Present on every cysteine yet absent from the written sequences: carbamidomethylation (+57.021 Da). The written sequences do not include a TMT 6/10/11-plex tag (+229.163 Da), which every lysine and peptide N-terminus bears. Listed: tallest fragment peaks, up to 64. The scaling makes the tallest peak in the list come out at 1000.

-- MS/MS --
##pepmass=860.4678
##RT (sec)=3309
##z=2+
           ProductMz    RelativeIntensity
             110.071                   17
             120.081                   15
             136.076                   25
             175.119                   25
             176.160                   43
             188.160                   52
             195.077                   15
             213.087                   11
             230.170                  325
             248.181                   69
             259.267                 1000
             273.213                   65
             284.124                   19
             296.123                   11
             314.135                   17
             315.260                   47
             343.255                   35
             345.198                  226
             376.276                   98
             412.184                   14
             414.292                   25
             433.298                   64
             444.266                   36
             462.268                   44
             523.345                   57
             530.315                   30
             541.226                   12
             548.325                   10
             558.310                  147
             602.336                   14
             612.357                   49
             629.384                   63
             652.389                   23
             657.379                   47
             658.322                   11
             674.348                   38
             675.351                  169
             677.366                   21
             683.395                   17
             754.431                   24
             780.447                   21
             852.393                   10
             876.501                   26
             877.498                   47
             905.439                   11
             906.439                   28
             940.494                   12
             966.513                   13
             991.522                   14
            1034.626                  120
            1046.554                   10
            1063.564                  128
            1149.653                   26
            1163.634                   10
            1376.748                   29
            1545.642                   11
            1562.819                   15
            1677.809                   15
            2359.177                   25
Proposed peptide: N[Deamidated]VNVPGEQEFK
ID confidence: 99%
Modifications: deamidation on N1
Formula: C71[13C]8H124N16[15N]2O24
Theoretical neutral mass: 1718.9245 Da
Mass error: -2.0 ppm
Intensity explained: 36%
Bonds covered: 9 of 10
Source protein: NADH dehydrogenase (ahpF, P42974)
Taxon: Bacillus subtilis
Stretches of unproven order: G6-E7
Fragment ions: 120.081 immonium F | 230.170 tag ion | 284.124 internal PGE | 345.198 b1 | 376.276 y1 | 412.184 internal PGEQ | 444.266 b2 | 523.345 y2 | 530.315 a3 | 541.226 internal PGEQE | 558.310 b3 | 629.384 a4 | 652.389 y3 | 657.379 b4 | 754.431 b5 | 780.447 y4 | 940.494 b7 | 966.513 y6 | 1063.564 y7

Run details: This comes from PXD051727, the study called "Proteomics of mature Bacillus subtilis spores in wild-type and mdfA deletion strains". This sample is of Bacillus subtilis PY79 origin. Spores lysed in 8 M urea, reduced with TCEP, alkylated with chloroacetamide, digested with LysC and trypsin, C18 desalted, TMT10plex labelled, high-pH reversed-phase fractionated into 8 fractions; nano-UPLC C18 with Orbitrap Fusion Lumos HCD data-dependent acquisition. Recorded for this sample: strain: PY79; material: mature spores; extract: high pH reversed-phase peptide fraction; fraction: 2. Peptides were produced with trypsin as the protease.